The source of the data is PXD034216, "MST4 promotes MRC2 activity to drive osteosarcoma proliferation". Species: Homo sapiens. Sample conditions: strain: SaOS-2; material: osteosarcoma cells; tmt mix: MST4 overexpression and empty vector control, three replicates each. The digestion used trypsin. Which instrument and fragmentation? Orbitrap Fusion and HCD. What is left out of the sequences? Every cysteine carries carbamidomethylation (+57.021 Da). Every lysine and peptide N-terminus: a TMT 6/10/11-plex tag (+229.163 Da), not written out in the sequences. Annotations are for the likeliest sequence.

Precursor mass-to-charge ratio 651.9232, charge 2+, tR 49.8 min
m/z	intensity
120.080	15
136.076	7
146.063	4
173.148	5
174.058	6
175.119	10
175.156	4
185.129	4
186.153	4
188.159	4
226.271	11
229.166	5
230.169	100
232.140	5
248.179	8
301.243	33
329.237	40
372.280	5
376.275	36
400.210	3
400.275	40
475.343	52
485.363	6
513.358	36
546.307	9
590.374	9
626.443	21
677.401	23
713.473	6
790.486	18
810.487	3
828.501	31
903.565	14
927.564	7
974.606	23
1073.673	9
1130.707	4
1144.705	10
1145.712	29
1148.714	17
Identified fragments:
376.275 y1
475.343 y2
590.374 y3
677.401 y4
790.486 y5
903.565 y6
974.606 y7
329.237 b1
400.275 b2
513.358 b3
626.443 b4
713.473 b5
828.501 b6
927.564 b7
810.487 b6-H2O
301.243 a1
372.280 a2
485.363 a3
185.129 AL internal
230.169 whole tag
Interpretation: VALLSDVK (prob. 0.99)
Mods: only the fixed ones
Theoretical neutral mass: 1301.8324 Da
Backbone bonds with an ion: 7 of 7
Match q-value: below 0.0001
Protein match: Nucleoporin NUP42 (NUP42, O15504)
Location: 201-208
Stretches of unproven order: none